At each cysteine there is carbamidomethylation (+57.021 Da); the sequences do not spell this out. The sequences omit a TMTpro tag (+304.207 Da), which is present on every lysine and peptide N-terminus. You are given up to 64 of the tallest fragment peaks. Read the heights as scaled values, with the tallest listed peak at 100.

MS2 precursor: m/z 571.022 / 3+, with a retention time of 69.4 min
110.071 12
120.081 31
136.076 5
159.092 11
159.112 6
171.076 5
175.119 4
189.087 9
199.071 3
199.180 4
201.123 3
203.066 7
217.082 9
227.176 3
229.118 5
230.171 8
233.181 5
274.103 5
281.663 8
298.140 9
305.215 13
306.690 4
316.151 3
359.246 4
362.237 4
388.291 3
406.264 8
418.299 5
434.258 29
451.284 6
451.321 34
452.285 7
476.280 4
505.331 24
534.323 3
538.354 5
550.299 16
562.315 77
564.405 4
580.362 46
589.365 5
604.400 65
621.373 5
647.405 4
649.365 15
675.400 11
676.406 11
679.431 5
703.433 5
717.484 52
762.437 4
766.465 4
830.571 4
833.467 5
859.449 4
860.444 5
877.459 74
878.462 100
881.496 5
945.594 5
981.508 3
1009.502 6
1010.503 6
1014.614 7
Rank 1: TVVLLDSVEK
Estimated confidence: 99%
Modifications: only the fixed ones
Chemical formula: C65[13C]14H137N13[15N]4O23
Intensity explained: 33%
Bond coverage: 9 of 9
Protein: Vacuolar protein sorting-associated protein 8 homolog (VPS8, Q8N3P4)
Measured neutral mass: 1710.044 Da
Matched peaks:
604.400: b3
717.484: b4
580.362: y2
451.321: y1
505.331: b2
305.215: intact tag
298.140: internal LDS-H2O
406.264: b1
1014.614: b7-H2O
945.594: b6
679.431: y3
881.496: y5
830.571: b5
766.465: y4
316.151: internal LDS

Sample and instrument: Species sampled: Homo sapiens. The sample: material: cells. The enzyme used for digestion was trypsin. Which fragmentation method? HCD.